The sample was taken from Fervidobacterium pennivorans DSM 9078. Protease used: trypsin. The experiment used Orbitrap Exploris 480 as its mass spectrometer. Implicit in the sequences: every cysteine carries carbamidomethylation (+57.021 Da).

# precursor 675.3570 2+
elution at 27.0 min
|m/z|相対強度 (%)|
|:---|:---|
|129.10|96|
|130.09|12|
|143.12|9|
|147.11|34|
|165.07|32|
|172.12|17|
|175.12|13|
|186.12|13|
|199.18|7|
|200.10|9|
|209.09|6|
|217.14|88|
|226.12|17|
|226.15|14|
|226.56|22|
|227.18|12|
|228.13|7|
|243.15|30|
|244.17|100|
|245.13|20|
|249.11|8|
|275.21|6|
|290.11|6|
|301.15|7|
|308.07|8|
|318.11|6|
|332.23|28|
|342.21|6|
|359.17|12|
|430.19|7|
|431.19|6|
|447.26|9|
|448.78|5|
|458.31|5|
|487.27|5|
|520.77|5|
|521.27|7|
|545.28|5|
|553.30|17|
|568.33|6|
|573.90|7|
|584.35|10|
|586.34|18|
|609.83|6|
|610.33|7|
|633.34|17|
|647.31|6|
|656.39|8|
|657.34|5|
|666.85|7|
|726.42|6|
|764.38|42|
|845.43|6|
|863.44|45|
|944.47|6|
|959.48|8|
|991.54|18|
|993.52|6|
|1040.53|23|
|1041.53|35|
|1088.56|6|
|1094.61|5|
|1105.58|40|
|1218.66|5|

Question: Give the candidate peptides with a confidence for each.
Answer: MINKVMWDGKK
Certainty: near certain
Competing matches: nothing close

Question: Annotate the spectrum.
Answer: 129.10 -> y1-H2O+; 130.09 -> y1-NH3+; 147.11 -> y1+; 186.12 -> int GK; 217.14 -> a2+; 228.13 -> int IN; 243.15 -> int NK; 245.13 -> b2+; 275.21 -> y2+; 301.15 -> int DGK; 332.23 -> y3+; 342.21 -> int NKV; 447.26 -> y4+; 487.27 -> b4+; 553.30 -> y9++; 568.33 -> b5-H2O+; 586.34 -> b5+; 609.83 -> y10++; 610.33 -> y10++ 13C; 633.34 -> y5+; 666.85 -> precursor-NH3++; 764.38 -> y6+; 845.43 -> y7-H2O+; 863.44 -> y7+; 991.54 -> y8+; 1088.56 -> y9-NH3+; 1105.58 -> y9+; 1218.66 -> y10+

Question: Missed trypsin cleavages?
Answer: 2, on the C-terminal side of K4 and K10.

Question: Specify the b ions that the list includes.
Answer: b2, b4 and b5.